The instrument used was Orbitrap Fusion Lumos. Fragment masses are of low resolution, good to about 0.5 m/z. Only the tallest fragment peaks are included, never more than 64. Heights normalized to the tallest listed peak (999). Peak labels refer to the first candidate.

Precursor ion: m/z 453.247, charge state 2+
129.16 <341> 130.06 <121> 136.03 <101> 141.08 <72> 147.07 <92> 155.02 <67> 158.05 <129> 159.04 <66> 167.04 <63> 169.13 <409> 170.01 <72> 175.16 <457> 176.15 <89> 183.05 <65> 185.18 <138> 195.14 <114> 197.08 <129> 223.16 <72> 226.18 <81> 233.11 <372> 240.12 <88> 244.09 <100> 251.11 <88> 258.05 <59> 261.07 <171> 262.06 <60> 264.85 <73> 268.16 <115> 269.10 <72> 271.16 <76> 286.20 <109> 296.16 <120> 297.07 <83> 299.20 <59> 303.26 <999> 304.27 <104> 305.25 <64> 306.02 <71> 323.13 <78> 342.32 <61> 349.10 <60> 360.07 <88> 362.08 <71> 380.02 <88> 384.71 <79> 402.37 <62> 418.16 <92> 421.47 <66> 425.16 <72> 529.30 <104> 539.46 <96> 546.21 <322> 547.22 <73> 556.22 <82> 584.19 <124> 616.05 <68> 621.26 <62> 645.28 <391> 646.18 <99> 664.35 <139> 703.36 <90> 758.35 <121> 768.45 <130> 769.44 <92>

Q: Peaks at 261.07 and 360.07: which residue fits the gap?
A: The distance between the peaks is 99.00, which fits the residue mass of valine (V), 99.07.

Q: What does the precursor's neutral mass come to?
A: The neutral mass is 904.479 Da, from (m/z − 1.00728) × 2.

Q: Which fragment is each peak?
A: 158.05 -> y1-NH3; 175.16 -> y1; 233.11 -> a2; 261.07 -> b2; 303.26 -> y2; 323.13 -> y5^2; 360.07 -> b3; 418.16 -> y3; 546.21 -> y4; 547.22 -> y4 isotope; 645.28 -> y5; 646.18 -> y5 isotope; 703.36 -> a6; 758.35 -> y6

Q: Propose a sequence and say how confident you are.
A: M(ox)LVQDKR (firm, 99%)

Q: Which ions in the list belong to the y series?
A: y1, y2, y3, y4, y5 and y6.

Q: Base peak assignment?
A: At m/z 303.26: y2, corresponding to the last 2 residues (KR), charge 1+.

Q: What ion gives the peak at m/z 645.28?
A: The peak at m/z 645.28 comes from y5, that is, the last 5 residues (VQDKR), charge 1+.

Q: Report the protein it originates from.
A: NADH dehydrogenase [ubiquinone] 1 alpha subcomplex subunit 10, mitochondrial (Ndufa10, Q561S0), residues 296 to 302.